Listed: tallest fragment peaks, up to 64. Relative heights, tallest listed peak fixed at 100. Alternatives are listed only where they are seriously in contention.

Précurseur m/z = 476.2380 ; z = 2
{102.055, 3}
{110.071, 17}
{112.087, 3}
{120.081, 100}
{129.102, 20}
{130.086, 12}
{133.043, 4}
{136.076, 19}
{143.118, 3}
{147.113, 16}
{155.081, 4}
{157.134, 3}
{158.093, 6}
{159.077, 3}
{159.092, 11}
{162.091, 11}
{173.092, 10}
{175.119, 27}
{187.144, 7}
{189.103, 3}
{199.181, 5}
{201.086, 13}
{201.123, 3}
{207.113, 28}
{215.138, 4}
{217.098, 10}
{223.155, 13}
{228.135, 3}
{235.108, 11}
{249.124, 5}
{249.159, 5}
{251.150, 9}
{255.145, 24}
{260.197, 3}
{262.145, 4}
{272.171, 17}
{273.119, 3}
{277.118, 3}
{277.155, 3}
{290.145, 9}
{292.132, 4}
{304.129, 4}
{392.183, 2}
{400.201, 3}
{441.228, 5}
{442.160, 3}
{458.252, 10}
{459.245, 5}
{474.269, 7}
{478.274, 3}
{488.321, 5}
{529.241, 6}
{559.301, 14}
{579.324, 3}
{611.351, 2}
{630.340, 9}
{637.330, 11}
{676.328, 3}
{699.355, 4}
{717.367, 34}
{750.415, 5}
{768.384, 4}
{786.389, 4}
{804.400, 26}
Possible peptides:
- FSSATWPR (confidence 99%)
Modifications: none
Molecular formula: C44H62N12O12
Calculated mass: 950.4610 Da
Error: +0.5 ppm
Share of listed intensity explained: 57%
Measured neutral mass: 950.461 Da
Order not shown by the fragments: none
Marked peaks: 112.087: immonium R-NH3; 120.081: immonium F; 155.081: internal AT-H2O; 158.093: y1-NH3; 159.077: internal SA; 159.092: immonium W; 173.092: internal AT; 175.119: y1; 207.113: a2; 217.098: b2-H2O; 235.108: b2; 255.145: y2-NH3; 272.171: y2; 304.129: b3-H2O; 441.228: y3-NH3; 458.252: y3; 559.301: y4; 630.340: y5; 699.355: y6-H2O; 717.367: y6; 786.389: y7-H2O; 804.400: y7

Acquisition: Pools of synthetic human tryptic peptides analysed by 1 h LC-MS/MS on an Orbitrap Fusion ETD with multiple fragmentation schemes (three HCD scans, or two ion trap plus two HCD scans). Recorded for this sample: run type: standard. Precursors were fragmented using HCD. The sample consists of synthetic peptides.